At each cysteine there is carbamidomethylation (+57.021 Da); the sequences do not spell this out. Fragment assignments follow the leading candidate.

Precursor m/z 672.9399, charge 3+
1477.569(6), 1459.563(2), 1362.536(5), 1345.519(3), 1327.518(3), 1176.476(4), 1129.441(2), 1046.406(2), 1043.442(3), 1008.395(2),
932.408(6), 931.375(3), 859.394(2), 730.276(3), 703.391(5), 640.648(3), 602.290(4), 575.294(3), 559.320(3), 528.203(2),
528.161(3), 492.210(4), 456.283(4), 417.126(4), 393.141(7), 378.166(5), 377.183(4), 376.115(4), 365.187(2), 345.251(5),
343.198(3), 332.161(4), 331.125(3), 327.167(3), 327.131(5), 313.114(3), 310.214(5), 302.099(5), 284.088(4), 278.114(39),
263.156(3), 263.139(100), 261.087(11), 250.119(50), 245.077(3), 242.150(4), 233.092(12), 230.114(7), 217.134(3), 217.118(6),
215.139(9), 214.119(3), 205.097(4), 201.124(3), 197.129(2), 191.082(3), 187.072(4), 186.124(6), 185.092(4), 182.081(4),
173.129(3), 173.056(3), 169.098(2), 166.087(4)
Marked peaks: 166.087 = y1+ +F; 263.139 = y2+ +P; 378.166 = y3+ +D; 278.114 = b2+ +NY; 393.141 = b3+ +D; 1008.395 = b9+; 261.087 = b2-NH3+; 376.115 = b3-NH3+; 250.119 = a2+; 173.056 = internal DG; 186.124 = internal GK; 187.072 = internal GE; 230.114 = internal TQ; 245.077 = internal ED; 284.088 = internal DGE-H2O; 302.099 = internal DGE; 313.114 = internal QSD-H2O; 331.125 = internal QSD; 417.126 = internal DGED
Candidate: NYDGEDEGKGSGNTQSDPF
Confidence in the match: 0.90
Could also be: none close
PTMs: none | Molecular formula: C82H117N23O37 | Mass error: -0.1 ppm | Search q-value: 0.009 | From protein: Synaptonemal complex protein 4 (syp-4, Q9N5K3) | Protein positions: 544-562

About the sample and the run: Sampled organism(s): Caenorhabditis elegans. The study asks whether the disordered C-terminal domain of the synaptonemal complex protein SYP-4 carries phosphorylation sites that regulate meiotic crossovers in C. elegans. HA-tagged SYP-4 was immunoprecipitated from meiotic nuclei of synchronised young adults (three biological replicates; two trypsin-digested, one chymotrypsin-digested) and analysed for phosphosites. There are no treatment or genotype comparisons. Sample details: strain: syp-4::ha(ie29); gfp::cosa-1(meIs8); genotype: HA-tagged SYP-4, GFP-tagged COSA-1; material: meiotic nuclei from germline; time: young adult (48 hours after L1); medium: peptone-enriched nematode growth medium with E. coli OP50; treatment: bait: anti-HA antibody (SYP-4::HA); extract: anti-HA immunoprecipitation, in-gel digestion. The sample was digested using chymotrypsin.